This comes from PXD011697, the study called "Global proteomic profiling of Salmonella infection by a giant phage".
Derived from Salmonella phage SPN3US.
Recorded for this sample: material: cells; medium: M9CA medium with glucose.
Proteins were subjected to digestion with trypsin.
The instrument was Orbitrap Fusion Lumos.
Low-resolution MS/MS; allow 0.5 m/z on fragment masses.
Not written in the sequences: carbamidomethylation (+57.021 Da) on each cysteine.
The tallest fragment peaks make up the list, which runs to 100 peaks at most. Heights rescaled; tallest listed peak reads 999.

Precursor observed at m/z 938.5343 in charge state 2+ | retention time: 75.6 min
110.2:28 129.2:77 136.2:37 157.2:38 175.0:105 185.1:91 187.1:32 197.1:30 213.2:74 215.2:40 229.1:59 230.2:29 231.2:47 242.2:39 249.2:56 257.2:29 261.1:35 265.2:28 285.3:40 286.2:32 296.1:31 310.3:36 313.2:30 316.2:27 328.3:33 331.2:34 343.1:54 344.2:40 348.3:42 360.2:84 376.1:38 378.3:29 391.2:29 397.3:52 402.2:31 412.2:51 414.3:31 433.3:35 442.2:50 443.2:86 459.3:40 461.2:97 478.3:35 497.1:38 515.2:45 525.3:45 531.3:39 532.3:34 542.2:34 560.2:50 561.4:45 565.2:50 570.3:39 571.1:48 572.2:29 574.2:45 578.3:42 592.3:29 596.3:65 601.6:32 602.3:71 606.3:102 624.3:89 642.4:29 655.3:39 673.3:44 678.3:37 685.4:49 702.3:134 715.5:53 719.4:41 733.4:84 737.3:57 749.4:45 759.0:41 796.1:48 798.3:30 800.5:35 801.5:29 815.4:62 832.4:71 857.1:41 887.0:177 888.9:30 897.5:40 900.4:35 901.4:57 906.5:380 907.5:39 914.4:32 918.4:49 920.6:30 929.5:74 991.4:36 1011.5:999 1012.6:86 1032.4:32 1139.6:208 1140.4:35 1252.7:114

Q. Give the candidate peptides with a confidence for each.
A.
* VLM(ox)TYLKPVLPTLSER	0.99

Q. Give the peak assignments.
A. 1011.5 y(9) | 1139.6 y(10) | 702.3 y(6) | 1252.7 y(11) | 175.0 y(1) | 606.3 b(5)-18 | 461.2 b(4) | 185.1 a(2) | 624.3 b(5) | 443.2 b(4)-18 | 1012.6 y(9) 13C | 360.2 b(3) | 213.2 b(2) | 596.3 a(5) | 815.4 y(7) | 737.3 b(6) | 719.4 b(6)-18 | 897.5 y(8)-17 | 1140.4 y(10) 13C | 433.3 a(4) | 914.4 y(8) | 391.2 y(3)

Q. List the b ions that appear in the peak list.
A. b2, b3, b4, b5 and b6.

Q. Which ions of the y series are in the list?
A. y1, y3, y6, y7, y8, y9, y10 and y11.

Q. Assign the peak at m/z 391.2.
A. The peak at m/z 391.2 is y(3): the last 3 residues (SER), charge 1+.

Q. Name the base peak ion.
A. m/z 1011.5: y(9), the last 9 residues (PVLPTLSER), charge 1+.